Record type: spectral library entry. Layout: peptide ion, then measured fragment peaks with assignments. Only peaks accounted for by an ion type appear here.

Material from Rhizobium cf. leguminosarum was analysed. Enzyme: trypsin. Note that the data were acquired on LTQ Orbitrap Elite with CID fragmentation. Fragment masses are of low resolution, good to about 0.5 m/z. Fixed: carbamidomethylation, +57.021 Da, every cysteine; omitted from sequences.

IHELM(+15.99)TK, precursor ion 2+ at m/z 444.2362
223.00 [49] "a2"
233.97 [137] "b2-NH3"
250.98 [421] "b2"
380.02 [104] "b3"
387.64 [1000] "y6++"
395.12 [37] "y3"
435.07 [627] "precursor-H2O++"
508.18 [113] "y4"
619.18 [63] "y5-H2O"
637.21 [884] "y5"
638.20 [197] "y5 13C"
Assignment confidence: 95%